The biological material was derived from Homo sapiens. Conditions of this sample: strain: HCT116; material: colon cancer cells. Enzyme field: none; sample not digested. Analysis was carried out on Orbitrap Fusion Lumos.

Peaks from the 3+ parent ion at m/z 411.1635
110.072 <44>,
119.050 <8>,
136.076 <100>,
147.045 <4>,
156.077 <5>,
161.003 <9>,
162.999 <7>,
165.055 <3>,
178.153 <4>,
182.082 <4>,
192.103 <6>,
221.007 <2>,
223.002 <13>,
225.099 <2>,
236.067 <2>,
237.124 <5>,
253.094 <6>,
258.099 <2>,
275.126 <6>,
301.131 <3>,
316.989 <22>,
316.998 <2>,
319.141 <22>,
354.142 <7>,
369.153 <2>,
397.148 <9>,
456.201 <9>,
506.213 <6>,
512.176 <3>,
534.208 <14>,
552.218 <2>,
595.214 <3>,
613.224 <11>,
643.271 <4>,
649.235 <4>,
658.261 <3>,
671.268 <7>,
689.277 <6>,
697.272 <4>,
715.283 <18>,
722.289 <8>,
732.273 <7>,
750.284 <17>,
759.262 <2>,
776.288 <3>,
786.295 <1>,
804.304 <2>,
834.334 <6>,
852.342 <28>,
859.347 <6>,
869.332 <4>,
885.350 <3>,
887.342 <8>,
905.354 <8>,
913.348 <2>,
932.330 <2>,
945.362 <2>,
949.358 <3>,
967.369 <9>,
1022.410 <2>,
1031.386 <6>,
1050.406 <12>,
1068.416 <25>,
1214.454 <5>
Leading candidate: YTDHGSDHHY
Confidence: confident
Formula: C53H66N16O19
Calculated mass: 1230.4690 Da
Precursor mass error: -0.3 ppm
Interpreted peaks: Imm-H = 110.072; Imm-Y = 136.076; y1 = 182.082; int. DH-CO = 225.099; a2 = 237.124; int. DH = 253.094; int. HH = 275.126; y2-H2O = 301.131; y2 = 319.141; int. TDH = 354.142; int. DHGS = 397.148; y3 = 456.201; y5 = 658.261; y6-H2O = 697.272; y6 = 715.283; b7 = 776.288; y7-H2O = 834.334; y7 = 852.342; a8 = 885.350; b8 = 913.348; y8-H2O = 949.358; y8 = 967.369; a9 = 1022.410; b9 = 1050.406; y9 = 1068.416